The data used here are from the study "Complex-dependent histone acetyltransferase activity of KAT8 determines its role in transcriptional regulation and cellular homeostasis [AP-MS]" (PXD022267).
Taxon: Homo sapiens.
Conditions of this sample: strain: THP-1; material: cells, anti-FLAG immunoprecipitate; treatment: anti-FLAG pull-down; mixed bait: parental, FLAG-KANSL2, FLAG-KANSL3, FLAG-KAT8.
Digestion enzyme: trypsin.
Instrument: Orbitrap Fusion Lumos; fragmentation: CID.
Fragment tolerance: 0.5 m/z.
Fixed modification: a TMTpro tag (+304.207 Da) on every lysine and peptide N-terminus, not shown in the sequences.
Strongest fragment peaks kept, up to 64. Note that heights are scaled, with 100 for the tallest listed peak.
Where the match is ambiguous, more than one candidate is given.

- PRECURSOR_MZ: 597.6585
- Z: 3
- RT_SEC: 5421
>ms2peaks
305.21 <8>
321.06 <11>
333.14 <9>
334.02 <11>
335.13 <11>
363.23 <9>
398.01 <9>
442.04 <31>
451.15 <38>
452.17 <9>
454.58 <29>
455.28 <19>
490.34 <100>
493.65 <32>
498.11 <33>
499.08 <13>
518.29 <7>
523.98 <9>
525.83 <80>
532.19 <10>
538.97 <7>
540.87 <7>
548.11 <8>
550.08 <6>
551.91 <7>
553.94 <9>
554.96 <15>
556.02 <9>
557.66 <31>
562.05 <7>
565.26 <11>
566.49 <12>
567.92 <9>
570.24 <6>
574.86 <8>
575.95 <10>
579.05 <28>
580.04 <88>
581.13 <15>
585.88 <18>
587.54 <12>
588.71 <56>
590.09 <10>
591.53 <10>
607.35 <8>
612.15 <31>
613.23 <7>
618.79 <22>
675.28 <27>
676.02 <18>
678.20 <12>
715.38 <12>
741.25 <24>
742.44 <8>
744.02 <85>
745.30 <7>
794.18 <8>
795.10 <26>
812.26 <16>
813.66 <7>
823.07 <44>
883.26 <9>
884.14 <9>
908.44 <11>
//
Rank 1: TELFIAAEGIHTGQ
Certainty: 0.99
Other contenders: nothing close
Chemical formula: C74[13C]7H128N18[15N]2O25; Mass error: +0.1 ppm; Matched intensity: 32%; Backbone bonds with an ion: 8 of 13; Protein match: Large ribosomal subunit protein uL2 (RPL8, P62917); Protein positions: 73-86; Measured neutral mass: 1789.954 Da; Order not shown by the fragments: T1-I5, T12-G13
Annotation: 442.04 (y4), 612.15 (y6), 741.25 (y7), 812.26 (y8), 883.26 (y9), 908.44 (b5), 525.83 (b7^2), 618.79 (b9^2), 675.28 (b10^2), 744.02 (b11^2), 823.07 (b13^2), 591.53 (precursor-H2O^3), 613.23 (y6 isotope), 742.44 (y7 isotope)